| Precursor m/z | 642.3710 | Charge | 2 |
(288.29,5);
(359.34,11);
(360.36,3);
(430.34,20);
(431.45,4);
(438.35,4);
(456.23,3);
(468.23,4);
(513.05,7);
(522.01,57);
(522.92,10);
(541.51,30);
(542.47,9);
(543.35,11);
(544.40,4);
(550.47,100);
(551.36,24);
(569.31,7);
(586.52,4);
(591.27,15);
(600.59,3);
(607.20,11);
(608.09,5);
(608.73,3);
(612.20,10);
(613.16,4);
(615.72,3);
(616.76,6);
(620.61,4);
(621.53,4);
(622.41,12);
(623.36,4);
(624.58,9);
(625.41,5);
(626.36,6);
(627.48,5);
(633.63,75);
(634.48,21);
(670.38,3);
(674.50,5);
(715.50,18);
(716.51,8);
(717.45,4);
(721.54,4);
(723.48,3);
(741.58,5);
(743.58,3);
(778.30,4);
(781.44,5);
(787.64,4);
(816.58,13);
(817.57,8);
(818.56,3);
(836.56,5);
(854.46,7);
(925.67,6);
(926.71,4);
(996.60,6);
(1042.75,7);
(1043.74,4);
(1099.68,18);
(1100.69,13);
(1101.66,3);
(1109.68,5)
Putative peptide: ALGPETATLAALR, 0.99
Modified residues: none; Precursor error: +2.3 ppm; Backbone bonds with an ion: 10 of 12; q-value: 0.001; Source protein: Hypothetical_protein_-_conserved (LINF_350031300, A0A6L0XQK9); Organism: Leishmania infantum
Interpreted peaks: 288.29 y2, 359.34 y3, 360.36 y3 M+1, 430.34 y4, 431.45 y4 M+1, 468.23 b5, 522.01 y10++, 541.51 y11-H2O++, 543.35 y5, 544.40 y5 M+1, 550.47 y11++, 569.31 b6, 607.20 y12++, 622.41 b7-H2O, 623.36 b7-H2O M+1, 626.36 y6-H2O, 633.63 prec-H2O++, 715.50 y7, 716.51 y7 M+1, 723.48 b8-H2O, 816.58 y8, 817.57 y8 M+1, 836.56 b9-H2O, 854.46 b9, 925.67 b10, 926.71 b10 M+1, 996.60 b11, 1042.75 y10, 1043.74 y10 M+1, 1099.68 y11, 1100.69 y11 M+1, 1109.68 b12

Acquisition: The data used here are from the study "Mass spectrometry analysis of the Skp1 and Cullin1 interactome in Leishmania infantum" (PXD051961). The sample was obtained from Leishmania infantum. The sample: material: promastigote cells; genotype: 3xmyc-mCherry::CUL1 tagged; treatment: anti-myc pull-down, bait CUL1; extract: anti-myc immunoprecipitate, on-bead tryptic digest. Peptides were produced with trypsin as the protease. Instrument: LTQ Orbitrap Velos, CID. Low-resolution MS/MS; allow 0.5 m/z on fragment masses.